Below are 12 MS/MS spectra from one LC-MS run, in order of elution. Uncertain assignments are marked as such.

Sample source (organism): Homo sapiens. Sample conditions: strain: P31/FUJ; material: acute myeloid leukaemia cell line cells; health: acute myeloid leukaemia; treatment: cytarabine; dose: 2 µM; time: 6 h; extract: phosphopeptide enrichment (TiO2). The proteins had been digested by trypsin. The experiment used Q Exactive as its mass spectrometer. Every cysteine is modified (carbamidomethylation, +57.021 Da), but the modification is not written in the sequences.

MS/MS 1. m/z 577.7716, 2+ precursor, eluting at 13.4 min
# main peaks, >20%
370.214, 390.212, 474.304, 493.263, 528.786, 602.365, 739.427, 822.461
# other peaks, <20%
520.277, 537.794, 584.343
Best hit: AYT[Phospho]HQVVTR (98%)
Organism: Homo sapiens
Neutral mass: 1153.529 Da
Order taken from the database: A1-T3, V6-R9
Fragment ions: 370.214 = y6(2+), 474.304 = y4, 493.263 = y8-H3PO4(2+), 528.786 = precursor-H3PO4(2+), 584.343 = y5-H2O, 602.365 = y5, 739.427 = y6, 822.461 = y7-H3PO4

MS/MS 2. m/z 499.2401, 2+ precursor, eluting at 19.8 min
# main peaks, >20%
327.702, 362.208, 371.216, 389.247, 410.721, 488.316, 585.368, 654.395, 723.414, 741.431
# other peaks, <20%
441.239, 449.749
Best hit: ASSS[Phospho]PVTLR (98%)
Organism: Homo sapiens
Neutral mass: 996.466 Da
Order taken from the database: A1-S4, T7-R9
Fragment ions: 327.702 = y6-H3PO4(2+), 371.216 = y7-H3PO4(2+), 389.247 = y3, 488.316 = y4, 585.368 = y5, 654.395 = y6-H3PO4, 741.431 = y7-H3PO4

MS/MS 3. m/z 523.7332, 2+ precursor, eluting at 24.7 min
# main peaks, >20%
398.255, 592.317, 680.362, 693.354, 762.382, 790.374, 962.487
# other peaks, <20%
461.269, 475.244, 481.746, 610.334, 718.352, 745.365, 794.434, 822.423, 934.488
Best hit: SVS[Phospho]TMNLSK (65%); S[Phospho]VSTMNLSK (30%)
The site of the modification is ambiguous.
Organism: Homo sapiens
Neutral mass: 1045.452 Da
Fragment ions, taking the likeliest candidate: 461.269 = y4, 592.317 = y5, 693.354 = y6, 762.382 = y7-H3PO4

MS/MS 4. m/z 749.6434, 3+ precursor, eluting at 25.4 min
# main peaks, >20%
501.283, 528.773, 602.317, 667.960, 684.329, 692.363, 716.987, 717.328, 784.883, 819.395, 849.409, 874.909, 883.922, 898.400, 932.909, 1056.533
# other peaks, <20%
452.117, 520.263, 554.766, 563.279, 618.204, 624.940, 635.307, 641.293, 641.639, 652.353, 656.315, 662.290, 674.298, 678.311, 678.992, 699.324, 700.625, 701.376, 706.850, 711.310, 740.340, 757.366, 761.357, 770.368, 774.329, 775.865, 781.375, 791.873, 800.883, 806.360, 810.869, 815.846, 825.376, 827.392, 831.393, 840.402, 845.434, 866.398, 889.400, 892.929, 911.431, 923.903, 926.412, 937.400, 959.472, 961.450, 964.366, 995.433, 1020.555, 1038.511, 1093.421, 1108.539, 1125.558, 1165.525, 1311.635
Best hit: FHS[Phospho]PSTTWS[Phospho]PNKDTPQEK (99%)
Organism: Homo sapiens
Neutral mass: 2245.908 Da
Order taken from the database: H2-S3, P4-S5, T6-S9, T14-K18
Fragment ions: 520.263 = y9-NH3(2+), 528.773 = y9(2+), 563.279 = y10-H3PO4(2+), 602.317 = y5, 618.204 = b5-H2O, 656.315 = y11-H3PO4(2+), 699.324 = y6-H2O, 700.625 = y17(3+), 706.850 = y12-H3PO4(2+), 716.987 = precursor-H3PO4(3+), 717.328 = y6, 740.340 = b7-H3PO4, 757.366 = y13-H3PO4(2+), 774.329 = b13-H3PO4(2+), 800.883 = y14-H3PO4(2+), 806.360 = y13(2+), 845.434 = y7, 849.409 = y15-H3PO4(2+), 889.400 = y15-H2O(2+), 898.400 = y15(2+), 926.412 = b8-H3PO4, 932.909 = y16-H3PO4(2+), 937.400 = b16-H3PO4(2+), 959.472 = y8, 1038.511 = y9-H2O, 1056.533 = y9, 1093.421 = b9-H3PO4, 1125.558 = y10-H3PO4, 1311.635 = y11-H3PO4

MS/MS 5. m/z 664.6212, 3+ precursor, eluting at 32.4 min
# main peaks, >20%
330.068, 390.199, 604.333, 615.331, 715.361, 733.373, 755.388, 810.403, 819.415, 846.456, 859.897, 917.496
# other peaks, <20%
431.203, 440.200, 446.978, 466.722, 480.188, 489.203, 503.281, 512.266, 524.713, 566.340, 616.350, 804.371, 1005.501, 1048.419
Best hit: ASQS[Phospho]RPNS[Phospho]SALETLGGEK (35%); AS[Phospho]QSRPNS[Phospho]SALETLGGEK (20%); ASQS[Phospho]RPNSS[Phospho]ALETLGGEK (10%); AS[Phospho]QS[Phospho]RPNSSALETLGGEK (10%)
The site of the modification is ambiguous.
Neutral mass: 1990.842 Da
Fragment ions, taking the likeliest candidate: 390.199 = y4, 503.281 = y5, 524.713 = b10-H3PO4(2+), 604.333 = y6, 715.361 = y7-H2O, 733.373 = y7, 804.371 = y15-H3PO4(2+), 846.456 = y8, 917.496 = y9, 1048.419 = b10-H3PO4

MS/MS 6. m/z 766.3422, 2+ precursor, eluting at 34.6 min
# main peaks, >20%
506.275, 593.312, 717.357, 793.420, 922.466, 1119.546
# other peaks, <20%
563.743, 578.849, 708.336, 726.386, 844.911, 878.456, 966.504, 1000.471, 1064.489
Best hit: VSQGS[Phospho]AESLSPSFR (90%)
Organism: Homo sapiens
Neutral mass: 1530.670 Da
Order taken from the database: V1-A6, S8-L9, P11-R14
Fragment ions: 506.275 = y4, 593.312 = y5, 717.357 = precursor-H3PO4(2+), 793.420 = y7, 922.466 = y8, 1119.546 = y11-H3PO4

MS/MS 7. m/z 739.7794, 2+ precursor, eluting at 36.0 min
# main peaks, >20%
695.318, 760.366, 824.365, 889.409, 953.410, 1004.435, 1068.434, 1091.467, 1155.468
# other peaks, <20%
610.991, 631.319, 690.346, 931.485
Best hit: GS[Phospho]VSDEEMM[Oxidation]ELR (45%); GS[Phospho]VSDEEM[Oxidation]MELR (45%)
The site of the modification is ambiguous.
Organism: Homo sapiens
Neutral mass: 1477.544 Da
Fragment ions, taking the likeliest candidate: 631.319 = y5-CH4SO, 695.318 = y5, 760.366 = y6-CH4SO, 824.365 = y6, 889.409 = y7-CH4SO, 953.410 = y7, 1004.435 = y8-CH4SO, 1068.434 = y8, 1091.467 = y9-CH4SO, 1155.468 = y9

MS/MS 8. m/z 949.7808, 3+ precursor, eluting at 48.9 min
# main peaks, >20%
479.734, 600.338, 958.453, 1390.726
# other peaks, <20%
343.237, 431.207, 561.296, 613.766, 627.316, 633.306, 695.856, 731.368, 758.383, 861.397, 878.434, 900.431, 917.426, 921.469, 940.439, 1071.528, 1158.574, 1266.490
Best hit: LSYPPHSVS[Phospho]PTDINTSLPPMSSFHR (50%); LS[Phospho]YPPHSVSPTDINTSLPPMSSFHR (15%); LSYPPHS[Phospho]VSPTDINTSLPPMSSFHR (15%)
The site of the modification is ambiguous.
Neutral mass: 2846.321 Da
Fragment ions, taking the likeliest candidate: 431.207 = y7(2+), 479.734 = y8(2+), 633.306 = y5, 861.397 = y7, 900.431 = y16(2+), 940.439 = y8-H2O, 958.453 = y8, 1071.528 = y9, 1158.574 = y10

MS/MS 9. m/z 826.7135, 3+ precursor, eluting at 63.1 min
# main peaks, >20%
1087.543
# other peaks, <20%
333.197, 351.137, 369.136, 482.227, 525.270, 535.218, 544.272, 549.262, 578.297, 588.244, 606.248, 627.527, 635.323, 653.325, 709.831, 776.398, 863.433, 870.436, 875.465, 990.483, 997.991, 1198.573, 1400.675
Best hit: QSST[Phospho]PSAPELGQQPDVNISEWK (45%); QSS[Phospho]TPSAPELGQQPDVNISEWK (20%); QS[Phospho]STPSAPELGQQPDVNISEWK (20%)
The site of the modification is ambiguous.
Organism: Homo sapiens
Neutral mass: 2477.119 Da
Fragment ions, taking the likeliest candidate: 333.197 = y2, 482.227 = internal PSAPE, 525.270 = internal PELGQ, 544.272 = y9(2+), 549.262 = y4, 653.325 = internal PELGQQ, 776.398 = y6, 870.436 = y15(2+), 875.465 = y7, 990.483 = y8, 997.991 = y18(2+), 1087.543 = y9, 1198.573 = y10-NH3, 1400.675 = y12

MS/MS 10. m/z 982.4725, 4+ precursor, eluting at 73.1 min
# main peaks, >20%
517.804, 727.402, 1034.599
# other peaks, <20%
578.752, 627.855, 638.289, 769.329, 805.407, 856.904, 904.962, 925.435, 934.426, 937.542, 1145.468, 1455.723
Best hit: no confident match
Neutral mass: 3925.861 Da

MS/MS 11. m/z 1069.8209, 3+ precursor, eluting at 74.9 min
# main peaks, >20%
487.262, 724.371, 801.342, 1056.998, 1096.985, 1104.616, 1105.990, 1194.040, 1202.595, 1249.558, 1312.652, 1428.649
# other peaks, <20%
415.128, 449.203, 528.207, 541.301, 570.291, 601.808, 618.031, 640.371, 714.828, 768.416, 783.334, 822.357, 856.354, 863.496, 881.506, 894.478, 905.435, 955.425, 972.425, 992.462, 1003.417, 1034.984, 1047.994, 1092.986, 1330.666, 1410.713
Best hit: VVLGDGVQLPPGDYSTT[Phospho]PGGTLFSTT[Phospho]PGGTR (40%); VVLGDGVQLPPGDYS[Phospho]TTPGGTLFSTT[Phospho]PGGTR (15%); VVLGDGVQLPPGDYST[Phospho]TPGGTLFSTT[Phospho]PGGTR (10%); VVLGDGVQLPPGDYSTT[Phospho]PGGTLFS[Phospho]TTPGGTR (10%)
The site of the modification is ambiguous.
Neutral mass: 3206.441 Da
Fragment ions, taking the likeliest candidate: 487.262 = y5, 541.301 = b6, 570.291 = y6-H3PO4, 640.371 = b7, 714.828 = y14(2+), 768.416 = b8, 856.354 = y8, 863.496 = b9-H2O, 881.506 = b9, 905.435 = y9-H3PO4, 1003.417 = y9, 1330.666 = y14-H3PO4, 1410.713 = b14, 1428.649 = y14

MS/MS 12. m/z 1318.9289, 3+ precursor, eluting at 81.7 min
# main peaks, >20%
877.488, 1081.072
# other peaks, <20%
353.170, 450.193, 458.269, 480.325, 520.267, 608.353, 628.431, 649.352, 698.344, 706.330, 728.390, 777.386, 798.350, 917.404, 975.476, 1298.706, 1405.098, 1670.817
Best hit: [Gln->pyro-Glu]-QIQPS[Phospho]PPWSYDQSYQYLGSIASPSVHPATPIS[Phospho]PGR (30%); [Gln->pyro-Glu]-QIQPSPPWS[Phospho]YDQSYQYLGSIASPSVHPATPIS[Phospho]PGR (5%); [Gln->pyro-Glu]-QIQPSPPWSYDQS[Phospho]YQYLGSIASPSVHPATPIS[Phospho]PGR (5%)
The site of the modification is ambiguous.
Neutral mass: 3953.765 Da
Fragment ions, taking the likeliest candidate: 608.353 = y6-H3PO4, 649.352 = y13-H3PO4(2+), 698.344 = y13(2+), 706.330 = y6, 728.390 = y15-H3PO4(2+), 777.386 = y15(2+), 877.488 = y9-H3PO4, 975.476 = y9